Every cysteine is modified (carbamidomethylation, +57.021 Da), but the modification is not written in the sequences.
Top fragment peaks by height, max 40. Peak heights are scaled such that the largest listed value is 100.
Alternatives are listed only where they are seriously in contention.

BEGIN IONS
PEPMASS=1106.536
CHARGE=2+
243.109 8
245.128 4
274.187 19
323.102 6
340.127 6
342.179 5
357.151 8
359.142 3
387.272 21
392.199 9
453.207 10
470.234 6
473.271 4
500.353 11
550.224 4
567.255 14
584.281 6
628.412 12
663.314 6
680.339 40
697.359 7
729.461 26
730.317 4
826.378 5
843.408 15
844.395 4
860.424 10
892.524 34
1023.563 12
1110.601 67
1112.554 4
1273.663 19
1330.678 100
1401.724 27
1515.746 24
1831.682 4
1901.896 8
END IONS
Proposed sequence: FYGSNQNAGYSMYTQIIVR
Conf.: good, 90%
Share of listed intensity explained: 69%
Bond coverage: 13 of 18
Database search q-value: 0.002
Source protein: DUF541 domain-containing protein (NVIE_006880, A0A060HH59)
Identified fragments: 243.109 NQ internal; 274.187 y2; 357.151 NQN internal; 387.272 y3; 500.353 y4; 628.412 y5; 729.461 y6; 892.524 y7; 1023.563 y8; 1110.601 y9; 1273.663 y10; 1330.678 y11; 1401.724 y12; 1515.746 y13; 1901.896 y17

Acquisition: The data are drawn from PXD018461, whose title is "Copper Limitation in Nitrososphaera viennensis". The biological source of the sample is Nitrososphaera viennensis EN76. Digested with trypsin. Instrument = Q Exactive Plus. The software merged each recognised isotope cluster into one peak at charge 1.